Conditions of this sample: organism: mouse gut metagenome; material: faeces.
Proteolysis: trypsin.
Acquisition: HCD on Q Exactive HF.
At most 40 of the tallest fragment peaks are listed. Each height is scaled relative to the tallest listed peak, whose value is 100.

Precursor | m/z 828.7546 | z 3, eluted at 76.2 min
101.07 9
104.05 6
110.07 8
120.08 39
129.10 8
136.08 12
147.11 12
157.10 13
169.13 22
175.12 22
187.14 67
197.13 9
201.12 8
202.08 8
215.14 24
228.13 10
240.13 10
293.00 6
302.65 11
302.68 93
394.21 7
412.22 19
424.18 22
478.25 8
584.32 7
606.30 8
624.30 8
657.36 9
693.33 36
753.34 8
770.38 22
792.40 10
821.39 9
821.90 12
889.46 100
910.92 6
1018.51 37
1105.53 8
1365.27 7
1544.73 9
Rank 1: GSLTAVGAVSPPGGDLSEPVSQATMR - 0.90
Mods: none
Chemical formula: C104H174N30O38S
Calculated mass: 2483.2326 Da
Cleavages seen: 11 of 25
Observed mass: 2483.242 Da
Peak identities: {"101.07": "Imm-Q", "104.05": "Imm-M", "175.12": "y1", "228.13": "internal-AVG", "240.13": "b3-18", "412.22": "b5-18", "424.18": "internal-PPGGD", "478.25": "y4", "606.30": "y5", "657.36": "b8", "693.33": "y6", "792.40": "y7", "821.39": "y16^2+", "889.46": "y8", "1018.51": "y9", "1105.53": "y10", "1544.73": "y15"}